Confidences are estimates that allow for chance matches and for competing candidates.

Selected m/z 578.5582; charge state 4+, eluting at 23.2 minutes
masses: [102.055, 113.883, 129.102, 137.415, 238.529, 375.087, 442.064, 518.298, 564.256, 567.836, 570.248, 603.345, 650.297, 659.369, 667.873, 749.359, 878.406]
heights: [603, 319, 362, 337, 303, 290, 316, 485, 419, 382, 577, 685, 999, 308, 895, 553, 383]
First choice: DKIKVHTGVGVAEVEVSDDSVK
Match probability: 0.90
Chemical formula: C99H167N27O36
Monoisotopic mass: 2310.2067 Da
Mass error: -1.3 ppm
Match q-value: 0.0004
From protein: Dihydrolipoyl dehydrogenase (lpdA, A0A4P9CBA1)
Residues whose order the peaks leave open: D1-G10, S17-K22
Peak assignments:
650.297  y6
667.873  b13^2
603.345  b12^2
102.055  imm E
749.359  y7
518.298  b10^2
878.406  y8
567.836  b11^2
129.102  y1-18
659.369  b13-17^2

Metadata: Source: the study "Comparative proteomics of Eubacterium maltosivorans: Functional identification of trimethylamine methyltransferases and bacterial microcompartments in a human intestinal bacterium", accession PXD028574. The sample was sourced from Eubacterium maltosivorans. Recorded for this sample: material: cells; medium: basal medium with 2.5 g/L peptone and 2.5 g/L yeast extract; treatment: betaine; dose: 20 mM; time: late exponential phase. Digest: trypsin. MS instrument: Orbitrap Exploris 480 | fragmentation: HCD.